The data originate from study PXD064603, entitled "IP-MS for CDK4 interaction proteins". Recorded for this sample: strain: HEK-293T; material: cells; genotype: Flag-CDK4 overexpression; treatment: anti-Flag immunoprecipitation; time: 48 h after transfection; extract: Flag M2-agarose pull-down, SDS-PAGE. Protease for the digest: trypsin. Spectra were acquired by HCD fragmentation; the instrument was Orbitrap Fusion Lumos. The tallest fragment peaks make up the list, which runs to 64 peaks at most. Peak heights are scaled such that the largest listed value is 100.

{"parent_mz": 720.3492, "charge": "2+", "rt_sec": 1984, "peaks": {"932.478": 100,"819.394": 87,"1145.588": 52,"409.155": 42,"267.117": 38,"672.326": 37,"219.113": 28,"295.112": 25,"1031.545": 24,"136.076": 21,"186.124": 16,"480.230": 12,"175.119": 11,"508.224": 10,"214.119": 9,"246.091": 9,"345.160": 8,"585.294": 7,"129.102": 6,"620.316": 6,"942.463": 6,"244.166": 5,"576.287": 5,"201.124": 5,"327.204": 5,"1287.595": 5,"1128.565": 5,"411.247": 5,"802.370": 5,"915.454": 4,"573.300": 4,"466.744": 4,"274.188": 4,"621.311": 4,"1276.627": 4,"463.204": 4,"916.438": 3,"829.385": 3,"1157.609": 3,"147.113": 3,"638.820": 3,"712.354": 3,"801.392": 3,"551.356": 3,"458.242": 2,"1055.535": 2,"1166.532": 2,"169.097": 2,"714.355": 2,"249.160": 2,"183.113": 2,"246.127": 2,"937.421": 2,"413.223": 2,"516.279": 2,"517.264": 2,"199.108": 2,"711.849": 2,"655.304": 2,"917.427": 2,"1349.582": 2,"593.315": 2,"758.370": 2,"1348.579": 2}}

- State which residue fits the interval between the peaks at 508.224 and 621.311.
  gap=113.087; residue=leucine or isoleucine (L/I); residue mass=113.084

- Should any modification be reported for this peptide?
  Yes, this peptide has propionamide on C8.

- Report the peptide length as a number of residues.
  The peptide is 11 residues long.

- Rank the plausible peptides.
  YMNVLFSC(+71.04)HVR
Probability correct: 90%

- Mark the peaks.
  136.076 (Y immonium), 175.119 (y1), 186.124 (int(NV-CO)), 214.119 (int(NV)), 246.091 (int(MN)), 267.117 (a2), 274.188 (y2), 295.112 (b2), 327.204 (int(NVL)), 345.160 (int(MNV)), 409.155 (b3), 411.247 (y3), 458.242 (int(MNVL)), 466.744 (y7 2+), 480.230 (a4), 508.224 (b4), 516.279 (y8 2+), 573.300 (y9 2+), 585.294 (y4), 593.315 (a5), 621.311 (b5), 638.820 (y10 2+), 655.304 (y5-NH3), 672.326 (y5), 801.392 (y6-H2O), 802.370 (y6-NH3), 819.394 (y6), 915.454 (y7-NH3), 932.478 (y7), 1031.545 (y8), 1128.565 (y9-NH3), 1145.588 (y9), 1276.627 (y10)